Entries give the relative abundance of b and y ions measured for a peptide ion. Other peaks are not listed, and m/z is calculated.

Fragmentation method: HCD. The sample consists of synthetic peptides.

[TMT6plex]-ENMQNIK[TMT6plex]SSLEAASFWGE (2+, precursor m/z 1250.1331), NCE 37
> 359.2128 / 20 = b1
> 391.1612 / 11 = y3
> 473.2557 / 17 = b2
> 604.2962 / 15 = b3
> 732.3548 / 12 = b4
> 745.9055 / 33 = b9^2
> 802.4475 / 23 = b10^2
> 846.3977 / 27 = b5
> 866.9688 / 100 = b11^2
> 902.4874 / 79 = b12^2
> 938.0059 / 55 = b13^2
> 981.5220 / 46 = b14^2
> 1055.0562 / 9 = b15^2
> 1148.0958 / 6 = b16^2
> 1316.7396 / 7 = b7

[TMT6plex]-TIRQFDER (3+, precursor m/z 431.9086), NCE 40
> 175.1190 / 93 = y1
> 300.7052 / 15 = b3^2
> 304.1616 / 100 = y2
> 331.2179 / 49 = b1
> 364.7345 / 9 = b4^2
> 419.1885 / 15 = y3
> 425.7119 / 1 = y6^2
> 438.2687 / 3 = b5^2
> 444.3019 / 22 = b2
> 482.2540 / 4 = y7^2
> 495.7821 / 29 = b6^2
> 560.3034 / 3 = b7^2
> 566.2569 / 15 = y4
> 600.4031 / 7 = b3
> 694.3155 / 11 = y5

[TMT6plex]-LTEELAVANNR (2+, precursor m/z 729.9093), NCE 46
> 175.1190 / 59 = y1
> 289.1619 / 11 = y2
> 343.2543 / 36 = b1
> 403.2048 / 9 = y3
> 444.3019 / 21 = b2
> 474.2419 / 16 = y4
> 573.3445 / 41 = b3
> 644.3475 / 10 = y6
> 702.3871 / 100 = b4
> 757.4315 / 13 = y7
> 815.4712 / 48 = b5
> 886.5083 / 37 = b6
> 985.5767 / 4 = b7
> 1015.5167 / 2 = y9
> 1116.5643 / 6 = y10

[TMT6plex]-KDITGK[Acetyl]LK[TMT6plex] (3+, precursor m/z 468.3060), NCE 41
> 245.1835 / 1 = y2^2
> 330.2363 / 2 = y3^2
> 344.2156 / 2 = b4^2
> 376.2757 / 88 = y1
> 473.2921 / 100 = b2
> 489.3598 / 85 = y2
> 586.3762 / 18 = b3
> 659.4653 / 9 = y3
> 687.4238 / 5 = b4
> 716.4868 / 16 = y4
> 744.4453 / 4 = b5
> 817.5345 / 3 = y5
> 914.5508 / 2 = b6